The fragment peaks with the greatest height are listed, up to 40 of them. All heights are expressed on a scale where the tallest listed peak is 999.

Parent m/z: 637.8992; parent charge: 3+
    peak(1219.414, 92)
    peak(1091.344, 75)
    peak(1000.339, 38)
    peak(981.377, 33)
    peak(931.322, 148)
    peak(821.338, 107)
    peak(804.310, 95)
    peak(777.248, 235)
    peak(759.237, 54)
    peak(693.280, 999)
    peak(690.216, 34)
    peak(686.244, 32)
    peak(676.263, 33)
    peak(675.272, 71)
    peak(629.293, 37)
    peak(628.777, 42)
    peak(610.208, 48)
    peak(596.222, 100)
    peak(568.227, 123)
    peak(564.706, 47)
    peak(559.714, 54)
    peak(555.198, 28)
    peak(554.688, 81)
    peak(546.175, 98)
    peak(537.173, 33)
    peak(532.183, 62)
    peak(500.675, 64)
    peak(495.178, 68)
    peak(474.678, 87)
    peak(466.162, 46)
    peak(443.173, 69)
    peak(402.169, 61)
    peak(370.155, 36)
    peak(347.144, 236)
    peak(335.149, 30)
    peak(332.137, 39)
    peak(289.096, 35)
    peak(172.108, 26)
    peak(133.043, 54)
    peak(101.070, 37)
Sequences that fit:
  MTHC[Carbamidomethyl]C[Carbamidomethyl]SPGC[Carbamidomethyl]QPTC[Carbamidomethyl]C[Carbamidomethyl]R 0.99
Formula: C70H114N26O25S6 | Calculated mass: 1910.6773 Da | Explained intensity: 83% | Observed mass: 1910.676 Da | Order not fixed by the main ion series: M1-H3, P7-G8, C14-R15
Fragment annotation:
    peak(1219.414, 92) (b10)
    peak(1091.344, 75) (b9)
    peak(1000.339, 38) (unassigned)
    peak(981.377, 33) (y7)
    peak(931.322, 148) (b8)
    peak(821.338, 107) (y6)
    peak(804.310, 95) (y6-NH3)
    peak(777.248, 235) (b6)
    peak(759.237, 54) (b6-H2O)
    peak(693.280, 999) (y5)
    peak(690.216, 34) (b5)
    peak(686.244, 32) (unassigned)
    peak(676.263, 33) (unassigned)
    peak(675.272, 71) (y5-H2O)
    peak(629.293, 37) (unassigned)
    peak(628.777, 42) (unassigned)
    peak(610.208, 48) (b10(2+))
    peak(596.222, 100) (y4)
    peak(568.227, 123) (y9(2+))
    peak(564.706, 47) (unassigned)
    peak(559.714, 54) (y9-NH3(2+))
    peak(555.198, 28) (unassigned)
    peak(554.688, 81) (unassigned)
    peak(546.175, 98) (b9(2+))
    peak(537.173, 33) (b9-H2O(2+))
    peak(532.183, 62) (unassigned)
    peak(500.675, 64) (unassigned)
    peak(495.178, 68) (y3)
    peak(474.678, 87) (unassigned)
    peak(466.162, 46) (b8(2+))
    peak(443.173, 69) (int. PGC[Carbamidomethyl]Q)
    peak(402.169, 61) (y6-H2O(2+))
    peak(370.155, 36) (b3)
    peak(347.144, 236) (y5(2+))
    peak(335.149, 30) (y2)
    peak(332.137, 39) (unassigned)
    peak(289.096, 35) (int. C[Carbamidomethyl]Q)
    peak(172.108, 26) (unassigned)
    peak(133.043, 54) (immonium C(cam))
    peak(101.070, 37) (immonium Q)

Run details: Acquired with HCD fragmentation. The sample consists of synthetic peptides.